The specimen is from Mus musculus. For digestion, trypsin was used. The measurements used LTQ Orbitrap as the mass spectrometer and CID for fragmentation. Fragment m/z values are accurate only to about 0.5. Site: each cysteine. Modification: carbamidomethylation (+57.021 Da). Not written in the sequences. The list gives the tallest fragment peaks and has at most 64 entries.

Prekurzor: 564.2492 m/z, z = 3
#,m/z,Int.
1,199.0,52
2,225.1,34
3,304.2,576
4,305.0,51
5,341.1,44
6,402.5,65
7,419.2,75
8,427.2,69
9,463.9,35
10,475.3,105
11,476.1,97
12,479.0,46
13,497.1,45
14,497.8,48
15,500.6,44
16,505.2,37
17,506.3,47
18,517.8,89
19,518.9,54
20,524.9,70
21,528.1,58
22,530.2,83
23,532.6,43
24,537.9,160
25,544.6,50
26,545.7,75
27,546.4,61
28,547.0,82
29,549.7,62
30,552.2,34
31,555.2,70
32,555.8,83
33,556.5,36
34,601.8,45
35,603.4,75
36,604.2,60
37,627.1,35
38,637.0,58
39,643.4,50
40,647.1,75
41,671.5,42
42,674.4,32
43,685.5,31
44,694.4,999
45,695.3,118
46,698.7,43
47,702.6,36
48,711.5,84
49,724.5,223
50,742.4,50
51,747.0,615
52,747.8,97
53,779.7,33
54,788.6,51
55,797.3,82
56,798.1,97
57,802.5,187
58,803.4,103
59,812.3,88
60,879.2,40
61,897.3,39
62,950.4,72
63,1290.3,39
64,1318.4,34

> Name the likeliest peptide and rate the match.
PTAEMLVHDYDDER [very strong]

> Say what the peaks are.
304.2 (y2), 419.2 (y3), 812.3 (y6), 475.3 (y7++), 524.9 (y8++), 711.5 (y11++), 747.0 (y12++), 797.3 (y13++), 199.0 (b2), 530.2 (b5), 643.4 (b6), 742.4 (b7), 497.8 (b9++), 637.0 (b11++), 694.4 (b12++), 724.5 (b7-H2O)

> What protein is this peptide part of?
Mesoderm induction early response protein 3 (Mier3, Q3UHF3), residues 24 to 37.

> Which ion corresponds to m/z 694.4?
mz=694.4; ion=b12++; description=the first 12 residues (PTAEMLVHDYDD), charge 2+

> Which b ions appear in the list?
b2, b5, b6, b7, b9, b11 and b12.